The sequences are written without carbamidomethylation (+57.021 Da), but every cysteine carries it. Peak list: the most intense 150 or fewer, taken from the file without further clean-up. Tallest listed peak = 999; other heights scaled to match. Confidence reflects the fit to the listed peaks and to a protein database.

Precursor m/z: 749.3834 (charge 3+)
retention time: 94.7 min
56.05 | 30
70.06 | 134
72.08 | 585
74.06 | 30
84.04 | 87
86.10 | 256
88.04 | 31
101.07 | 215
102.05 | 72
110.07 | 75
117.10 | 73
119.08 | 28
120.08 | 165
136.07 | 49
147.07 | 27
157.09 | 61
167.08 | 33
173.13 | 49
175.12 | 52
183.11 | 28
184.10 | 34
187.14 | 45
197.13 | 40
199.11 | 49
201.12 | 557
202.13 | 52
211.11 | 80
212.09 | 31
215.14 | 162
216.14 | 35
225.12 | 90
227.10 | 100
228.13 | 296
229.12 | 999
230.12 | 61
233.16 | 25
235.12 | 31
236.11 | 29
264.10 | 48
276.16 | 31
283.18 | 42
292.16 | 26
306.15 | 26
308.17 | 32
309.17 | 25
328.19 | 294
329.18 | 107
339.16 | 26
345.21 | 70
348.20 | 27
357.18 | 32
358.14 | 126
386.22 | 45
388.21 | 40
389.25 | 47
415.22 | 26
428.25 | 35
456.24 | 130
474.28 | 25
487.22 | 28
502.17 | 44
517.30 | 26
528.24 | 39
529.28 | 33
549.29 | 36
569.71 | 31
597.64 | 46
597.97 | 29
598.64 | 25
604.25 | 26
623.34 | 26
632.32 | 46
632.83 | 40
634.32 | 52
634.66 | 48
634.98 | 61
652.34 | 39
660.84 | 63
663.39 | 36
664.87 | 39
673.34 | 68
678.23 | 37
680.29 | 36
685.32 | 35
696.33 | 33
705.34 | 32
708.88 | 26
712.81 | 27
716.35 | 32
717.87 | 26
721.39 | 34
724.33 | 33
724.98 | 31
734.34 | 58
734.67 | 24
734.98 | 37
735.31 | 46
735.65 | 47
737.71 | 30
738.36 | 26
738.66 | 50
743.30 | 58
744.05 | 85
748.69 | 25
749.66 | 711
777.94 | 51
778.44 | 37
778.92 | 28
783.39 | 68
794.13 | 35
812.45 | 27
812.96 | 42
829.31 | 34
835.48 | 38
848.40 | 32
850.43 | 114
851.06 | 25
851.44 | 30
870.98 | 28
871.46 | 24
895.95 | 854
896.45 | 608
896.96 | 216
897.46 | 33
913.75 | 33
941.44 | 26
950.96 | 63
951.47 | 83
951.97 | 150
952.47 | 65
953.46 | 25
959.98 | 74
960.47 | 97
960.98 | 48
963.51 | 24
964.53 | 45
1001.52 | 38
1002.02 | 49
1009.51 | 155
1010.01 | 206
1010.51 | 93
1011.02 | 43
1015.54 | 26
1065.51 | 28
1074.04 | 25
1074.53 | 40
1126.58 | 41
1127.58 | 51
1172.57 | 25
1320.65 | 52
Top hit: VEVQPEMIGHYLGEFQLTR
Confidence in the match: 0.99
Molecular formula: C101H156N26O30S; Monoisotopic mass: 2245.1201 Da; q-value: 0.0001; Taxon: Haloferax mediterranei; Neutral mass: 2245.128 Da; Order not fixed by the main ion series: P5-I8, G13-F15, L17-T18
Assigned peaks: b2+ = 229.12, y15++ = 895.95, y15++ M+1 = 896.45, imm. V = 72.08, a2+ = 201.12, VQ internal = 228.13, b3+ = 328.19, imm. L/I = 86.10, imm. Q = 101.07, y17++ M+1 = 1010.01, imm. F = 120.08, LT internal = 215.14, y17++ = 1009.51, y16-NH3++ M+1 = 951.97, imm. P = 70.06, b4+ = 456.24, PEM internal = 358.14, y7+ = 850.43, PE internal = 227.10, y17++ M+2 = 1010.51, imm. E-H2O = 84.04, y16-NH3++ = 951.47, b2-H2O+ = 211.11, imm. H = 110.07, y16++ = 959.98, imm. E = 102.05, y17+++ = 673.34, y16-NH3++ M+2 = 952.47, y16-H2O++ = 950.96, y11++ = 660.84, b2+ M+1 = 230.12, y11+ = 1320.65, y1+ = 175.12, a2+ M+1 = 202.13, y9+ M+1 = 1127.58, imm. Y = 136.07, y3+ = 389.25, y10++ = 632.32, y17++ M+3 = 1011.02, y9+ = 1126.58, y10++ M+1 = 632.83, y6-H2O++ = 388.21, y11-NH3++ = 652.34, PEMIG internal = 528.24, LT internal M+1 = 216.14, a4+ = 428.25, IGH internal = 308.17, y18+++ = 716.35, y7+ M+1 = 851.44, y18-NH3++ = 1065.51, y4+ = 517.30, y18++ = 1074.04, y8+ = 963.51

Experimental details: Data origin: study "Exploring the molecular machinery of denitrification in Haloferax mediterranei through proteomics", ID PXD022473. Taxonomy: Haloferax mediterranei ATCC 33500. The sample: strain: R-4 (ATCC 33500); material: membrane fraction (detergent micelles); genotype: wild type; treatment: anaerobic with 50 mM nitrate (denitrifying); time: 6 days anaerobic incubation; medium: 20% salt water with 0.5% yeast extract; extract: Triton X-100 solubilised membrane proteins; method: reversed-phase peptide LC, positive ESI QTOF, Auto MS/MS. Protease: trypsin. Frag. method: CID.